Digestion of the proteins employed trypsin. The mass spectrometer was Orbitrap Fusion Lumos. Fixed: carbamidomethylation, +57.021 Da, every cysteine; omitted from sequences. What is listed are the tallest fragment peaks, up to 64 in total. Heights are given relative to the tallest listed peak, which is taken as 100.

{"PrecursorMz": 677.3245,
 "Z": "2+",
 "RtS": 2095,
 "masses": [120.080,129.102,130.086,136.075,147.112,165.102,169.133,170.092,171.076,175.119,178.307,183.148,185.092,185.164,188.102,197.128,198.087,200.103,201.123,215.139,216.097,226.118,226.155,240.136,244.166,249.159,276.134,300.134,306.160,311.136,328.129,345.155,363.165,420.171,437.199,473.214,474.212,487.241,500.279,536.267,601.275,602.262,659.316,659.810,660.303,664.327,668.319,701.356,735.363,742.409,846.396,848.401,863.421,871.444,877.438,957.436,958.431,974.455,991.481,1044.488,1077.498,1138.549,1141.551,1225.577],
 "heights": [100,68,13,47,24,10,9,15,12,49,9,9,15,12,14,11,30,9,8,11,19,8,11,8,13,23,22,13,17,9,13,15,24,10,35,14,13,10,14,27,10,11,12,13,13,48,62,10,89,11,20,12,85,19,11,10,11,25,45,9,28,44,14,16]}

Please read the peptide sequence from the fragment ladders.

The precursor has m/z 677.3245 and charge 2+, which gives a neutral mass of 1352.634 Da.

Here is the y series, read from the C-terminus and starting from water plus a proton (19.018):
y1 175.119: +156.101 = R
y2 306.160: +131.041 = M
y3 437.199: +131.039 = M
y4 536.267: +99.068 = V
y5 664.327: +128.060 = Q
y6 735.363: +71.036 = A
y7 863.421: +128.058 = Q
y8 991.481: +128.060 = Q
y9 1138.549: +147.068 = F
y10 1225.577: +87.028 = S
Last y -> MH+ (whole peptide): 128.06 = Q

Start at 1.007 (a proton) and follow the b series from the N-terminus:
b2 216.097: +215.090 = possibly N + T, or Q + S
b3 363.165: +147.068 = F

Peptide matched to the spectrum: QSFQQAQVMMR, computed mass 1352.633 Da.

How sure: very high, 99%
Marked peaks:
120.080 → F immonium
175.119 → y1
188.102 → a2
198.087 → b2-H2O
200.103 → int. QA
216.097 → b2
276.134 → int. FQ
306.160 → y2
345.155 → b3-H2O
363.165 → b3
420.171 → y3-NH3
437.199 → y3
473.214 → b4-H2O
536.267 → y4
601.275 → b5-H2O
602.262 → b5-NH3
664.327 → y5
668.319 → prec-H2O²⁺
735.363 → y6
846.396 → y7-NH3
863.421 → y7
974.455 → y8-NH3
991.481 → y8
1138.549 → y9
1225.577 → y10